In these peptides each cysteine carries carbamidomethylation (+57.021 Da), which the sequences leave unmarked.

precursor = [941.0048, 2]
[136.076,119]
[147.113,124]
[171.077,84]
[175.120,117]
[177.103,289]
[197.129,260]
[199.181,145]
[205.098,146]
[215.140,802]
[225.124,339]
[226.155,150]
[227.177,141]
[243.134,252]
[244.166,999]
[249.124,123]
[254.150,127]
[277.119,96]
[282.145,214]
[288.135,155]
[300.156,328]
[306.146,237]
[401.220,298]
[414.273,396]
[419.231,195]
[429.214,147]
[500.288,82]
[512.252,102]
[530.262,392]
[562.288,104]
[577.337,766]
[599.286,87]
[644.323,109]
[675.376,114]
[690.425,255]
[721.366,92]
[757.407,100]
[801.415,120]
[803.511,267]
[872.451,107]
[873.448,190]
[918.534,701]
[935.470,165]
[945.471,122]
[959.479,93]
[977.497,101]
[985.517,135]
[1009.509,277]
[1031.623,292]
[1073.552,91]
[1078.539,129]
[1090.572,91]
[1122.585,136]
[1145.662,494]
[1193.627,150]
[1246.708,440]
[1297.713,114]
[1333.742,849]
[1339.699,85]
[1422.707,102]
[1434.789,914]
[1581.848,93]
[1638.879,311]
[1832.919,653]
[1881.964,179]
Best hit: EIGFTSTNIDLIYGLPK 99%
PTMs: none; Bonds covered: 14 of 16; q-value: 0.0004; Precursor neutral mass: 1879.995 Da
Fragment annotation:
- immonium Y, 136.076
- y1, 147.113
- int(GF-CO), 177.103
- int(LI-CO), 199.181
- int(GF), 205.098
- a2, 215.140
- b2-H2O, 225.124
- y2-H2O, 226.155
- int(LI), 227.177
- b2, 243.134
- y2, 244.166
- int(FT), 249.124
- b3-H2O, 282.145
- int(GFT-H2O), 288.135
- b3, 300.156
- int(GFT), 306.146
- y4, 414.273
- int(IGFT), 419.231
- b4-H2O, 429.214
- b5-H2O, 530.262
- y5, 577.337
- y6, 690.425
- y7, 803.511
- y8, 918.534
- b9-H2O, 945.471
- y9, 1031.623
- y10, 1145.662
- y11, 1246.708
- y12, 1333.742
- y13, 1434.789
- y14, 1581.848
- y15, 1638.879

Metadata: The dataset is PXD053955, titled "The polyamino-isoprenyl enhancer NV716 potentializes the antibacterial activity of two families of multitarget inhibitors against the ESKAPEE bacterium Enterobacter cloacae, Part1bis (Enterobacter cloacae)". The specimen is from Enterobacter cloacae. Conditions of this sample: strain: ATCC 23355; material: cell lysate; extract: streptavidin enrichment of click-labelled proteins. Protease for the digest: trypsin. Note that the instrument was Q Exactive Plus. The software merged each recognised isotope cluster into one peak at charge 1.